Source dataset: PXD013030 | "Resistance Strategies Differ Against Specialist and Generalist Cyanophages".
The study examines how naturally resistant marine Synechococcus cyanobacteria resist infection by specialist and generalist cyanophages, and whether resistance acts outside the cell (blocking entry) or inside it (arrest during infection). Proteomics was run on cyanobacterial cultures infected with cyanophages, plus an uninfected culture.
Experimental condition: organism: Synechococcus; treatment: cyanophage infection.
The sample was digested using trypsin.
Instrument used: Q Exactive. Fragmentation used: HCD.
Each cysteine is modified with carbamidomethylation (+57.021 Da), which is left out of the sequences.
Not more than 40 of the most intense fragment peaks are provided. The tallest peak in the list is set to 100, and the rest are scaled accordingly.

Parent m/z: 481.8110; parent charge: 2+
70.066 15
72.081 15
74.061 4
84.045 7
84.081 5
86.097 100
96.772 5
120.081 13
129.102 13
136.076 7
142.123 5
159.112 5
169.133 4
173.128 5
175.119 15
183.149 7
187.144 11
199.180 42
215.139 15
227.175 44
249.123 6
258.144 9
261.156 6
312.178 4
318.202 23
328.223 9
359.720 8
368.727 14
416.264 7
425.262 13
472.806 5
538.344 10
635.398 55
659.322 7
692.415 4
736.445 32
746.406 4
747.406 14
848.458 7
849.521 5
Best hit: ILTPIIHR
Probability: 0.99
Not ruled out: nothing close
Mods: none
Calculated monoisotopic mass: 961.6073 Da
Intensity explained: 75%
Bond coverage: 7 of 7
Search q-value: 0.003
Measured neutral mass: 961.607 Da
Peptide ends: one end was not made by the enzyme
Order not shown by the fragments: none
Labelled peaks:
70.066 15 imm. P
72.081 15 ?
74.061 4 imm. T
84.045 7 ?
84.081 5 ?
86.097 100 imm. L/I
96.772 5 ?
120.081 13 ?
129.102 13 ?
136.076 7 ?
142.123 5 ?
159.112 5 ?
169.133 4 ?
173.128 5 ?
175.119 15 y1
183.149 7 ?
187.144 11 LT-CO internal
199.180 42 a2
215.139 15 LT internal
227.175 44 b2
249.123 6 ?
258.144 9 ?
261.156 6 ?
312.178 4 y2
318.202 23 y5(2+)
328.223 9 b3
359.720 8 y6-H2O(2+)
368.727 14 y6(2+)
416.264 7 y7-H2O(2+)
425.262 13 y3
472.806 5 prec-H2O(2+)
538.344 10 y4
635.398 55 y5
659.322 7 ?
692.415 4 ?
736.445 32 y6
746.406 4 ?
747.406 14 ?
848.458 7 ?
849.521 5 y7